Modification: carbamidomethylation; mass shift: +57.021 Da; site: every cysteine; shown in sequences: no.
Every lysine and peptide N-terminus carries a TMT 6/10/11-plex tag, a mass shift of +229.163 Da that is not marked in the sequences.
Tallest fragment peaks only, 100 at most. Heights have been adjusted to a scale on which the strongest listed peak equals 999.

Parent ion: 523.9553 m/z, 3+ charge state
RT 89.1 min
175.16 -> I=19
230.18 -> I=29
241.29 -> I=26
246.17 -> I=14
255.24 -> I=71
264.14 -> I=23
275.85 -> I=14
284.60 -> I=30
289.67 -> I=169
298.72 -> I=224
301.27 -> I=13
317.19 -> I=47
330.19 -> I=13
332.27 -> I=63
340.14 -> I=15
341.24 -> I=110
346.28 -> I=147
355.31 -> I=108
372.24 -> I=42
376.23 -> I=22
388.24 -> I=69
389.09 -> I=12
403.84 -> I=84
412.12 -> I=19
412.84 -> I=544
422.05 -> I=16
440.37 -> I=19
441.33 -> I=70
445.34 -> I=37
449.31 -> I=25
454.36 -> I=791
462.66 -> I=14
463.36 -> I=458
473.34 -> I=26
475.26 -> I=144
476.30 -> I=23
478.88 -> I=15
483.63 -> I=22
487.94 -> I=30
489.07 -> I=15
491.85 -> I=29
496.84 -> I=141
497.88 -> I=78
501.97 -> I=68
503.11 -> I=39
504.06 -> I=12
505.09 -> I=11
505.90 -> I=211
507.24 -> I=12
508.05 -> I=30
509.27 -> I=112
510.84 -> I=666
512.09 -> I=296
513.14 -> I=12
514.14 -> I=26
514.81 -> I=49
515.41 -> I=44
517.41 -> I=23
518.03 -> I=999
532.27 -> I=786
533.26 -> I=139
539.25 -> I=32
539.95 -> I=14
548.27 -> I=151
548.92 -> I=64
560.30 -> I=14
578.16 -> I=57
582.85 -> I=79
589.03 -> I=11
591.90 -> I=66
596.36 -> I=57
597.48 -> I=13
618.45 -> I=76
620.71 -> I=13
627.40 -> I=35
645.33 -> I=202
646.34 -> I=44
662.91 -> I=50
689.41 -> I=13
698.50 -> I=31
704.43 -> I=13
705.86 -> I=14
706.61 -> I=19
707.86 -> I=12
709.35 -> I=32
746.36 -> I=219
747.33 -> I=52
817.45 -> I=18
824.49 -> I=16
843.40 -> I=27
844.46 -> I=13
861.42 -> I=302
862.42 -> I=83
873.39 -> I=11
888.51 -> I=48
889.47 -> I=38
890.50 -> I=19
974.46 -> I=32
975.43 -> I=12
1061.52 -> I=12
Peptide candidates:
1. AAHSIDTLGSAAAR [high]
Elemental formula: C63[13C]4H113N20[15N]O22 | Taxon: Rattus norvegicus | Neutral mass: 1568.844 Da | Order not fixed by the main ion series: A1-A2
Annotation:
  289.67 b4-H2O²⁺
  298.72 b4²⁺
  317.19 y3
  346.28 b5-H2O²⁺
  355.31 b5²⁺
  372.24 b2
  388.24 y4
  389.09 y4 isotope
  403.84 b6-H2O²⁺
  412.84 b6²⁺
  454.36 b7-H2O²⁺
  463.36 b7²⁺
  475.26 y5
  476.30 y5 isotope
  487.94 y10²⁺
  509.27 b3
  510.84 b8-H2O²⁺
  518.03 precursor-H2O³⁺
  532.27 y6
  533.26 y6 isotope
  548.27 b9²⁺
  591.90 b10²⁺
  596.36 b4
  597.48 b4 isotope
  645.33 y7
  646.34 y7 isotope
  662.91 b12²⁺
  698.50 b13²⁺
  709.35 b5
  746.36 y8
  747.33 y8 isotope
  843.40 y9-H2O
  844.46 y9-H2O isotope
  861.42 y9
  862.42 y9 isotope
  974.46 y10
  975.43 y10 isotope

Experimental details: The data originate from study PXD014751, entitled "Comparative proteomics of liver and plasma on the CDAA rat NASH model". The sample was prepared from Rattus norvegicus. The sample: strain: Han Wistar (RjHan:WI); time: 12 weeks on diet; diet: CDAA and CSAA animals mixed in one TMT plex. The sample was digested using trypsin. The measurements used Orbitrap Fusion Lumos as the mass spectrometer and CID for fragmentation. MS2 resolution: low (0.5 m/z tolerance).